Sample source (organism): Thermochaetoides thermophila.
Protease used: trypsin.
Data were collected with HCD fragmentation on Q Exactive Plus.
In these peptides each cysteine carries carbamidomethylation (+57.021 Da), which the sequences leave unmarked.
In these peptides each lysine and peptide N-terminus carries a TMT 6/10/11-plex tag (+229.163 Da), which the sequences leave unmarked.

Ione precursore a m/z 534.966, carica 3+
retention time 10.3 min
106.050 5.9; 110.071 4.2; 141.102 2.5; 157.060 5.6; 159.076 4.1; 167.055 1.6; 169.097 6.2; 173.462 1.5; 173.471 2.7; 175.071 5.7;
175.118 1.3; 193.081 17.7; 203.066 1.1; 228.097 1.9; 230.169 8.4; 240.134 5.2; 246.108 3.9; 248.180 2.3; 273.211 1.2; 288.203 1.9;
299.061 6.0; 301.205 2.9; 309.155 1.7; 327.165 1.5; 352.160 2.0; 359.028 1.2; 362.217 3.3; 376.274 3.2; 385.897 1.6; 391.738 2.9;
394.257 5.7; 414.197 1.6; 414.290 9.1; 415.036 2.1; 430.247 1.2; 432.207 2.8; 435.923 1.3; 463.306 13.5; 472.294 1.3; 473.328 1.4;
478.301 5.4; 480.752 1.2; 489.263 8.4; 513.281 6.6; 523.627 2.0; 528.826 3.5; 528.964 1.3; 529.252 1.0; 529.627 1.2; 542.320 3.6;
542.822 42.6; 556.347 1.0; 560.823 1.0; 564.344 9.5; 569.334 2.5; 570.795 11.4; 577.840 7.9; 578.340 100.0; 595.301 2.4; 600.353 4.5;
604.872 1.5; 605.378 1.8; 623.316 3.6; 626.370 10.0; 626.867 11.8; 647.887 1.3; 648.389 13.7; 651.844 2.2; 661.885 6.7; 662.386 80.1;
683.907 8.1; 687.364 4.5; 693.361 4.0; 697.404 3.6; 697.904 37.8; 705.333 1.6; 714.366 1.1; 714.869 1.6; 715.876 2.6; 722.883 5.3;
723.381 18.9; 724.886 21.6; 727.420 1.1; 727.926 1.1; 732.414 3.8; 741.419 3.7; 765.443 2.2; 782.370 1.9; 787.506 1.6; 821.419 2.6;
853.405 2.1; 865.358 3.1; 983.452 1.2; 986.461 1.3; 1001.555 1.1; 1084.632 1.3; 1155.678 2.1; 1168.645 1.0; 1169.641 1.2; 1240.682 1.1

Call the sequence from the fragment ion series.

With a charge of 3+, the precursor at m/z 534.966 amounts to 1601.876 Da as a neutral molecule.

y ladder, starting at 19.018 for water plus a proton, read from the C-terminus:
y1 376.274: +357.256 = K(+229.16)
y2 463.306: +87.032 = S
y4 693.361: +230.055 = maybe D + D
y5 821.419: +128.058 = Q
Subtract the last y ion from the whole peptide (MH+): 781.46 = an unresolved gap

Reading from the N-terminal end, the b series starts at a proton (1.007):
b1 301.205: +300.198 = A with the terminal +229.16
b2 414.290: +113.085 = L/I
b4 626.370: +212.080 = a gap that fits D + P (order open)

The complement of y 821.419 lies 156.10 from b 626.370: R

Result: AL[gap 212.080]RQ[gap 230.055]SK, incomplete where a mass is shown. Mass does not tell L from I, so L stands for either.

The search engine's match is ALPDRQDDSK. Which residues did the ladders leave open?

212.080: PD, 212.080 by calculation
230.055: DD, 230.054 by calculation
Calculated mass 1601.878 Da; observed 1601.876 Da.

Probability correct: 99%
Peak annotations: 376.274 [y1]; 463.306 [y2]; 693.361 [y4]; 821.419 [y5]; 489.263 [y6++]; 595.301 [y8++]; 651.844 [y9++]; 301.205 [b1]; 414.290 [b2]; 626.370 [b4]; 391.738 [b5++]; 513.281 [b7++]; 570.795 [b8++]; 480.752 [y6-NH3++]; 765.443 [b5-NH3]; 273.211 [a1]; 528.964 [precursor-H2O+++]; 230.169 [intact tag]